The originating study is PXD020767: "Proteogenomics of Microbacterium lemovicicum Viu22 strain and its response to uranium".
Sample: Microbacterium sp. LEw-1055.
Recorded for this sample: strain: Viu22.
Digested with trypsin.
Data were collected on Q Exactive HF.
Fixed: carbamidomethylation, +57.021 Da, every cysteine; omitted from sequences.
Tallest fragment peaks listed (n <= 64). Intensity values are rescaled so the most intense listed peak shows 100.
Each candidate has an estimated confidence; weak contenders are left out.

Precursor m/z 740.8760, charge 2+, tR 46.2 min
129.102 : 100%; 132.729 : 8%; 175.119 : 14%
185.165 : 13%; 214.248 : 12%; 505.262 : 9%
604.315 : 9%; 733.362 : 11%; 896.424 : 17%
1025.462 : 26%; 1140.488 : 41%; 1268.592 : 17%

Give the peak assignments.
175.12 -> y1+, 185.17 -> a2+, 505.26 -> y4+, 604.32 -> y5+, 733.36 -> y6+, 896.42 -> y7+, 1025.46 -> y8+, 1140.49 -> y9+, 1268.59 -> y10+

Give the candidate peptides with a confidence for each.
1) LVKDEYEVAQMR, probability 99%